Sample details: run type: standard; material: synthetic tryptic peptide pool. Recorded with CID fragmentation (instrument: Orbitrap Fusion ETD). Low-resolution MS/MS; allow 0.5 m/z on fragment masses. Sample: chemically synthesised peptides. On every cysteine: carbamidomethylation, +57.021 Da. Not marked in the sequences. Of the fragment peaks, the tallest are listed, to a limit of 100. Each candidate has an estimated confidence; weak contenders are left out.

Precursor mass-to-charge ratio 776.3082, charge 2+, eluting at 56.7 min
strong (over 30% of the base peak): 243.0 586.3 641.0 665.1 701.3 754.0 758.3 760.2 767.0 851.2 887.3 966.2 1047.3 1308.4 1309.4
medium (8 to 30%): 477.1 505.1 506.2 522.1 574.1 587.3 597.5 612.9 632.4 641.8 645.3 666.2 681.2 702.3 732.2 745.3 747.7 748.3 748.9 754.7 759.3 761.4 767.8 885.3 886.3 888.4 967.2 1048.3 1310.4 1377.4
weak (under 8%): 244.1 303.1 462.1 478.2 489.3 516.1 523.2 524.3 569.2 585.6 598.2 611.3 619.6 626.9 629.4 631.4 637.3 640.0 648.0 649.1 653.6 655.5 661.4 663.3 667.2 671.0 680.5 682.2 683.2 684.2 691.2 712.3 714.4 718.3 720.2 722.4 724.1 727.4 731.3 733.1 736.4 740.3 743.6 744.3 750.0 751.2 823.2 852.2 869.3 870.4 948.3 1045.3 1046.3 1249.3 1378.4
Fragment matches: 303.1: y2 +QR, 489.3: y3 +W, 586.3: y4 +P, 701.3: y5 +D, 887.3: y6 +W, 1047.3: y7 +C, 243.0: b2 +[Gln->pyro-Glu]-QM, 505.1: b4 +DF, 665.1: b5 +C, 851.2: b6 +W, 966.2: b7 +D, 1249.3: b9 +PW, 1377.4: b10 +Q, 569.2: y4-NH3, 683.2: y5-H2O, 869.3: y6-H2O, 648.0: b5-NH3, 948.3: b7-H2O, 1045.3: b8-H2O, 1046.3: b8-NH3, 477.1: a4, 823.2: a6, 767.0: precursor-H2O++, 587.3: y4 M+1, 666.2: b5 M+1, 702.3: y5 M+1, 852.2: b6 M+1, 888.4: y6 M+1, 967.2: b7 M+1, 1048.3: y7 M+1, 1378.4: b10 M+1
Match: [Gln->pyro-Glu]-QMDFCWDPWQR (confidence 0.99)
Calculated monoisotopic mass: 1550.6071 Da
Intensity explained: 45%
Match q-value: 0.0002
Order taken from the database: Q1-M2, D3-F4